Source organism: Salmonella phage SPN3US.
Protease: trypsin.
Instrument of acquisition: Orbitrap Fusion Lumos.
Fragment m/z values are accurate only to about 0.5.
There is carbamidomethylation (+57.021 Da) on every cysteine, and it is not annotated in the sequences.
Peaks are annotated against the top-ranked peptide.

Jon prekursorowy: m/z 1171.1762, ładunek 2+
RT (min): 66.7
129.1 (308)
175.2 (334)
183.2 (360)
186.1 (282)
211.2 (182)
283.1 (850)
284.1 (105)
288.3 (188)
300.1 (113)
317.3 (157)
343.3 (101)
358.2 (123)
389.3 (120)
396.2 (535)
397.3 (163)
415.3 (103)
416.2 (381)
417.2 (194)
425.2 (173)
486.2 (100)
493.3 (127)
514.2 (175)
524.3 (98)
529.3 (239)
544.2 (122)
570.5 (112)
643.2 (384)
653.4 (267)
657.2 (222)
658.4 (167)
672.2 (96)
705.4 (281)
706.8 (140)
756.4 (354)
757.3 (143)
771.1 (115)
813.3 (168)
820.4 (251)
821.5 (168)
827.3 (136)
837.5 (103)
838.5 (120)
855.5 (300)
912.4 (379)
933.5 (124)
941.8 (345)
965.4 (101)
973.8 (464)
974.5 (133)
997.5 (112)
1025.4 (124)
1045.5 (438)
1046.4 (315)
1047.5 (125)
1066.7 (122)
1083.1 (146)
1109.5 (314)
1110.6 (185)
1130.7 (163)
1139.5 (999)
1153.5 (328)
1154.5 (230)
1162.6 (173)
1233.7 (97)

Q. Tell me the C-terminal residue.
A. Arginine [R].

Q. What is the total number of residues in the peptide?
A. Its length is 21 residues.

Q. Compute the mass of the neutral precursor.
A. 2340.338 Da = 2 × (m/z − 1.00728).

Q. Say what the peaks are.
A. 175.2 y1 | 417.2 y3 | 653.4 y5 | 1109.5 y9 | 973.8 y17(2+) | 211.2 b2 | 396.2 b4 | 493.3 b5 | 705.4 b7 | 820.4 b8 | 933.5 b9 | 524.3 b10(2+) | 183.2 a2 | 397.3 b4+i | 821.5 b8+i | 1110.6 y9+i

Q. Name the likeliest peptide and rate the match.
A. {"LPGKPLVDINGKPM(ox)IVHVLER": "very high"}